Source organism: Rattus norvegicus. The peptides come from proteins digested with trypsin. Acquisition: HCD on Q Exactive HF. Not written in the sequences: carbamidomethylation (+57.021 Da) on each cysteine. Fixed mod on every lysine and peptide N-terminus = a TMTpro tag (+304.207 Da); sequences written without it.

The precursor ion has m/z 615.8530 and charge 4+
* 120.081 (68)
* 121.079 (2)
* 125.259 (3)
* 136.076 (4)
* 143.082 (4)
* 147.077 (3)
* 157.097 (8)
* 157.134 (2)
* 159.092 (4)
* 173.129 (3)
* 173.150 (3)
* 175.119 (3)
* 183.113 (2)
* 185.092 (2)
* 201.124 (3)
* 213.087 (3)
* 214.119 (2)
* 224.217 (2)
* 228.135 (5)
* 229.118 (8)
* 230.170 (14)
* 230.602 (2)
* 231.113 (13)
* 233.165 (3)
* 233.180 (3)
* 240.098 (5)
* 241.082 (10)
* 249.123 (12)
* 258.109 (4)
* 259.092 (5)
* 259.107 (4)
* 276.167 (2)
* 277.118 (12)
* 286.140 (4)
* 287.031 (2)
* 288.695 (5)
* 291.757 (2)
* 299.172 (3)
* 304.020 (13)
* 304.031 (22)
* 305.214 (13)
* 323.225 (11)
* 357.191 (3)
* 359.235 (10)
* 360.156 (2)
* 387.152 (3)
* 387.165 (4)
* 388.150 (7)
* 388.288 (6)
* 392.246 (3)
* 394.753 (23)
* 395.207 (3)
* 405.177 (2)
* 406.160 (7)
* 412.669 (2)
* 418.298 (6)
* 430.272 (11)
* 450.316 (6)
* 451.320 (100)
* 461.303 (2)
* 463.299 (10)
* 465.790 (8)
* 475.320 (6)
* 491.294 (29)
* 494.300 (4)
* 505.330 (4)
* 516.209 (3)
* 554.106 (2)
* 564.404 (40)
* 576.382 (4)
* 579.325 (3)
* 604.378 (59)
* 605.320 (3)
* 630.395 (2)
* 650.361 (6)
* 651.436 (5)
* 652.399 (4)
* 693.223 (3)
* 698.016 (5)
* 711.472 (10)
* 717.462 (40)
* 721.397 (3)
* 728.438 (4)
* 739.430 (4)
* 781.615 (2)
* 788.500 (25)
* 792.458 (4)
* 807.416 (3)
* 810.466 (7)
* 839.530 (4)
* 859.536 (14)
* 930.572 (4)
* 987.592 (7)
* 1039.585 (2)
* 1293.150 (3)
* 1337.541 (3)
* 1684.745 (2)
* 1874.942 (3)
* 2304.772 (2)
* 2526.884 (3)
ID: WLRVACVFPCVGFLK
Estimated confidence: 90%
Alternatives: none
Formula: C104[13C]14H184N24[15N]4O24S2 | Explained intensity: 41% | Bonds covered: 5 of 14 | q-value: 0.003 | Protein: RCG38770 (rCG_38770, A6KA12) | Organism: Rattus norvegicus | Residues whose order the peaks leave open: R3-G12
Ion assignments:
451.320 y1
564.404 y2
711.472 y3
491.294 b1
604.378 b2
463.299 a1
576.382 a2
157.097 internal-VG
120.081 immonium F
159.092 immonium W
305.214 tag ion
Likely interfering peptide: WLLAAAGVEFEEQFLK/4 at m/z 615.60, with b3 717.462, b4 788.500, y4 839.530, b5 859.536, b6 930.572, b7 987.592